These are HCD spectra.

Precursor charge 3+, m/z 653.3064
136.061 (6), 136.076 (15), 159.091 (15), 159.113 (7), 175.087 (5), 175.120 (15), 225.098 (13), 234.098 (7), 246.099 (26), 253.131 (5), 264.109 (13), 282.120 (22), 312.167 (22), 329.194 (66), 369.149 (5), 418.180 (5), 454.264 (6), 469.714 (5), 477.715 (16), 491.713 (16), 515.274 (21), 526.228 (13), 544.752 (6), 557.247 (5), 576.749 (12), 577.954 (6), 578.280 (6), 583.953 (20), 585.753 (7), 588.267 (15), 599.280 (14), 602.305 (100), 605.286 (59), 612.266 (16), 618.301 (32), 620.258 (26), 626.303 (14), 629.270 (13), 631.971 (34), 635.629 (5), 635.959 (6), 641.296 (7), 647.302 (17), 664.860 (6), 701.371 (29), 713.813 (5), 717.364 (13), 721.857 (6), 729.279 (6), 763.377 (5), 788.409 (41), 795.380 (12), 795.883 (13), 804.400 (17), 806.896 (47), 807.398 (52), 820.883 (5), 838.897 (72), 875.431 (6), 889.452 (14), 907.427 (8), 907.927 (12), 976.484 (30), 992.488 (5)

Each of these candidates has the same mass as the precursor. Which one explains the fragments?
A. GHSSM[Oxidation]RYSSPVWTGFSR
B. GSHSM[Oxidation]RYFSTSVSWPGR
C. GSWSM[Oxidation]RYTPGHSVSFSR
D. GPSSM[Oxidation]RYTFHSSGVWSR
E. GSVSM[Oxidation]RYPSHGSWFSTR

B
Count of matched b and y ions: 7 for A, 18 for B, 3 for C, 1 for D and 3 for E.

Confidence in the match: 0.99
Explained peaks:
- immonium Y, 136.076
- immonium W, 159.091
- y1, 175.120
- internal SH, 225.098
- b3-H2O, 264.109
- b3, 282.120
- y3-NH3, 312.167
- y3, 329.194
- b4, 369.149
- b7 2+, 418.180
- b8 2+, 491.713
- y4, 515.274
- b9-H2O 2+, 526.228
- b10-H2O 2+, 576.749
- b10 2+, 585.753
- y5, 602.305
- y15 3+, 605.286
- b11-H2O 2+, 620.258
- b11 2+, 629.270
- parent-CH4SO 3+, 631.971
- parent-H2O 3+, 647.302
- y6, 701.371
- b13-NH3 2+, 713.813
- y12 2+, 721.857
- y13-CH4SO 2+, 763.377
- y7, 788.409
- y13 2+, 795.380
- y13 2+ iso1, 795.883
- y14-CH4SO 2+, 806.896
- y14-CH4SO 2+ iso1, 807.398
- y14 2+, 838.897
- y15-CH4SO 2+, 875.431
- y8, 889.452
- y15 2+, 907.427
- y15 2+ iso1, 907.927
- y9, 976.484